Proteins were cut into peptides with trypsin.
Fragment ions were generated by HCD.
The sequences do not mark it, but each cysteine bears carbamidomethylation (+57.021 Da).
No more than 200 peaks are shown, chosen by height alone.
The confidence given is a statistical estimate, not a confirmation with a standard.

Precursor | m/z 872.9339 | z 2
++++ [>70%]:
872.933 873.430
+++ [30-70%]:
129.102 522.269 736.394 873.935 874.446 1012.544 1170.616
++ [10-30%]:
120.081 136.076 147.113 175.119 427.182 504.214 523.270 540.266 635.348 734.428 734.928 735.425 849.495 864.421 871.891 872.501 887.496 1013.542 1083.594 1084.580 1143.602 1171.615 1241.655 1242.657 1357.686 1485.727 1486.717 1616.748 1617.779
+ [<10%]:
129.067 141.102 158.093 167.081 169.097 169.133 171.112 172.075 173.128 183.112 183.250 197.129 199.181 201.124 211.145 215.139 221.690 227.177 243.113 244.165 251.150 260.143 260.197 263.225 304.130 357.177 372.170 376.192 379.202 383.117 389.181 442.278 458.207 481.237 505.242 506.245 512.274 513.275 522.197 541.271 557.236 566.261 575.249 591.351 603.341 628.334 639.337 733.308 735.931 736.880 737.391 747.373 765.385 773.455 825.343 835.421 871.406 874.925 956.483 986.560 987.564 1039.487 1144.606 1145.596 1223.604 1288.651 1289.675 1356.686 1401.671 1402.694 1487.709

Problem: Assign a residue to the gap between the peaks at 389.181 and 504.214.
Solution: The gap comes to 115.033. The residue that fits is aspartate (D), residue mass 115.027.

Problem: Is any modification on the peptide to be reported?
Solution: Modifications to report: none.

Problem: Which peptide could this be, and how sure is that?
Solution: KMEDASAYLTLPSYR (99%)

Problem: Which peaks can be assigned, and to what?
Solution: 136.076 [Imm-Y], 158.093 [y(1)-NH3+], 175.119 [y(1)+], 197.129 [internal-LT-H2O], 211.145 [internal-LP], 215.139 [internal-LT], 243.113 [b(2)-NH3+], 260.143 [b(2)+], 389.181 [b(3)+], 504.214 [b(4)+], 505.242 [b(9)++], 522.269 [y(4)+], 523.270 [y(4)+ M+1], 557.236 [b(5)-H2O+], 575.249 [b(5)+], 635.348 [y(5)+], 733.308 [b(7)+], 736.394 [y(6)+], 737.391 [y(6)+ M+1], 849.495 [y(7)+], 864.421 [precursor-NH3++], 872.933 [precursor++], 873.430 [precursor++ M+1], 873.935 [precursor++ M+2], 1012.544 [y(8)+], 1013.542 [y(8)+ M+1], 1083.594 [y(9)+], 1170.616 [y(10)+], 1171.615 [y(10)+ M+1], 1223.604 [b(11)+], 1241.655 [y(11)+], 1242.657 [y(11)+ M+1], 1356.686 [y(12)+], 1485.727 [y(13)+], 1486.717 [y(13)+ M+1], 1487.709 [y(13)+ M+2], 1616.748 [y(14)+]